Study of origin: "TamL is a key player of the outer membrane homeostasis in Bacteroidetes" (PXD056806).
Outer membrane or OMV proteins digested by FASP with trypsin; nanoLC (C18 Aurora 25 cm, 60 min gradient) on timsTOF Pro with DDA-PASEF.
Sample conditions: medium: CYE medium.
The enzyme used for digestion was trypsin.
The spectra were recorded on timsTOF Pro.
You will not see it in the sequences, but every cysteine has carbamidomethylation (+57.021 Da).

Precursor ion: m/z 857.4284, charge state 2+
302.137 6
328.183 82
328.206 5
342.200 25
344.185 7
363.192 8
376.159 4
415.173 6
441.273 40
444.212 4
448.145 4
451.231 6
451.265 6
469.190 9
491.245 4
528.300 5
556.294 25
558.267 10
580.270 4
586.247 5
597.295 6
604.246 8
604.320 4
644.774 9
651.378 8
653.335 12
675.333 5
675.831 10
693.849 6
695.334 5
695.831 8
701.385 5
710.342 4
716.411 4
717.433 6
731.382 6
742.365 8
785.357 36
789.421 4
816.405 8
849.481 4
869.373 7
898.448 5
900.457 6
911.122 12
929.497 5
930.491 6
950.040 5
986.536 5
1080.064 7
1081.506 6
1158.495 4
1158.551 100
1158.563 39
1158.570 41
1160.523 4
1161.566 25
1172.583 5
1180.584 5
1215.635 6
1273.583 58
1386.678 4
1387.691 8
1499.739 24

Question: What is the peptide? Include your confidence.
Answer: DVILDPYLGMFSTSR [secure]

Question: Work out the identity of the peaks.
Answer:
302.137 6 ?
328.183 82 b3
328.206 5 ?
342.200 25 int(ILD)
344.185 7 ?
363.192 8 y3
376.159 4 ?
415.173 6 ?
441.273 40 b4
444.212 4 ?
448.145 4 ?
451.231 6 ?
451.265 6 ?
469.190 9 ?
491.245 4 ?
528.300 5 a5
556.294 25 b5
558.267 10 ?
580.270 4 y5-NH3
586.247 5 ?
597.295 6 y5
604.246 8 ?
604.320 4 ?
644.774 9 ?
651.378 8 ?
653.335 12 ?
675.333 5 ?
675.831 10 ?
693.849 6 y12 2+
695.334 5 ?
695.831 8 ?
701.385 5 ?
710.342 4 y6-H2O
716.411 4 ?
717.433 6 ?
731.382 6 ?
742.365 8 ?
785.357 36 y7
789.421 4 ?
816.405 8 b7
849.481 4 ?
869.373 7 ?
898.448 5 y8
900.457 6 ?
911.122 12 ?
929.497 5 b8
930.491 6 ?
950.040 5 ?
986.536 5 b9
1080.064 7 ?
1081.506 6 ?
1158.495 4 ?
1158.551 100 ?
1158.563 39 y10
1158.570 41 ?
1160.523 4 ?
1161.566 25 ?
1172.583 5 ?
1180.584 5 ?
1215.635 6 ?
1273.583 58 y11
1386.678 4 y12
1387.691 8 ?
1499.739 24 y13

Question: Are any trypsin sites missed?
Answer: Missed sites: 0.